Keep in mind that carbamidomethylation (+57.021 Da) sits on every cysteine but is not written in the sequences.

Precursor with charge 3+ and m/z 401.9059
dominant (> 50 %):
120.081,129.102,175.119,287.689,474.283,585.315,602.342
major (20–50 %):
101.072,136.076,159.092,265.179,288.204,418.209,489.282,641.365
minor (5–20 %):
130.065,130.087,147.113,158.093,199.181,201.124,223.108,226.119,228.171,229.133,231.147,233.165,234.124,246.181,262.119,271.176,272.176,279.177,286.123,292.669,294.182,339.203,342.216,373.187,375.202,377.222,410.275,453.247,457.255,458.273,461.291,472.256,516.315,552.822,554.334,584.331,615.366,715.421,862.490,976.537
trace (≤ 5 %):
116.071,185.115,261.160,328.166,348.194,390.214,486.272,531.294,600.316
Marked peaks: y4 (602.342); y3 (474.283); y1 (175.119); imm. F (120.081); y4-NH3 (585.315); y2 (288.204); b4 (489.282); imm. W (159.092); imm. Q (101.072); internal NF-CO (234.124); internal NF (262.119); b2 (228.171); y2-NH3 (271.176); y8^2 (552.822); b4-NH3 (472.256); y4-H2O (584.331); internal NFI (375.202); b3 (342.216); a4 (461.291); y7 (976.537); y3-NH3^2 (229.133); y3-NH3 (457.255); internal FI-CO (233.165); y1-NH3 (158.093); y6 (862.490); y5 (715.421); internal KNF (390.214); internal FI (261.160)
Putative IDs:
  VKNFIQWIR | confident, 99%
Mods: none
Formula: C58H90N16O12
Precursor mass error: +2.9 ppm
From protein: RPA-related protein RADX (RADX, Q6NSI4)
Position in protein: 482-490
Observed mass: 1202.696 Da
Order not fixed by the main ion series: none

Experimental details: The sample was sourced from Homo sapiens. Recorded for this sample: strain: HEK293T; medium: DMEM with 10% fetal calf serum and 2 mM glutamine; method: Q Exactive, HCD, label-free. Protein cleavage by trypsin. Fragmentation mode: HCD.